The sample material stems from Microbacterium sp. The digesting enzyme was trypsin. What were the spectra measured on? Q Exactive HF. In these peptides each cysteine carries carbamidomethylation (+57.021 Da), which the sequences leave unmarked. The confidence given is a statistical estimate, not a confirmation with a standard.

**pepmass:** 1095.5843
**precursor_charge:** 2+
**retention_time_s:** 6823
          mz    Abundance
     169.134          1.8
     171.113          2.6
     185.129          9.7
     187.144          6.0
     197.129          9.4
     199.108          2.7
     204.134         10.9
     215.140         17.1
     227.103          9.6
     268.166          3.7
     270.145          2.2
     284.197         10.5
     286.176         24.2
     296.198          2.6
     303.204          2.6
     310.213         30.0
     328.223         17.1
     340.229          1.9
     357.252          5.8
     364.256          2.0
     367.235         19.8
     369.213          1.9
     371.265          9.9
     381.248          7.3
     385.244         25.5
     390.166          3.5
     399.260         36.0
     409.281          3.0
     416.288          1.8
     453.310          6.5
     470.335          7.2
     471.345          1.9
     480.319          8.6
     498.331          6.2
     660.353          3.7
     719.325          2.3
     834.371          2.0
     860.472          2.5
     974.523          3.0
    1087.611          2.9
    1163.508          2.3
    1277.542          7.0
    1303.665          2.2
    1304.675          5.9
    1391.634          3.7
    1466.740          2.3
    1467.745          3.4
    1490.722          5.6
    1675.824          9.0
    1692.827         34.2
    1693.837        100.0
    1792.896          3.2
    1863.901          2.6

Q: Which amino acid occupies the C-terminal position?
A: It is lysine (K).

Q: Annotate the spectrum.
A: y_2 = 204.134 | y_3 = 303.204 | y_4 = 416.288 | y_6 = 660.353 | y_8 = 860.472 | y_10 = 1087.611 | y_12 = 1303.665 | y_13 = 1466.740 | y_15 = 1692.827 | b_2 = 215.140 | b_3 = 328.223 | b_4 = 399.260 | b_5 = 498.331 | b_9 = 974.523 | y_3-NH3 = 286.176 | y_15-NH3 = 1675.824 | b_2-H2O = 197.129 | b_3-H2O = 310.213 | b_4-H2O = 381.248 | b_5-H2O = 480.319 | a_2 = 187.144 | a_4 = 371.265 | a_5 = 470.335 | AV internal = 171.113 | LA internal = 185.129 | PE-CO internal = 199.108 | PE internal = 227.103 | AVP internal = 268.166 | LAV internal = 284.197 | TLAV internal = 385.244 | PEY internal = 390.166 | PEYSEL internal = 719.325 | y_13 M+1 = 1467.745

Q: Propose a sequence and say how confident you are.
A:
1. LTLAVPEYSELNSIEDLVGK, 99%

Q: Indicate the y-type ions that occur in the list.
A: y2, y3, y4, y6, y8, y10, y12, y13 and y15.

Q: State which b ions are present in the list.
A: b2, b3, b4, b5 and b9.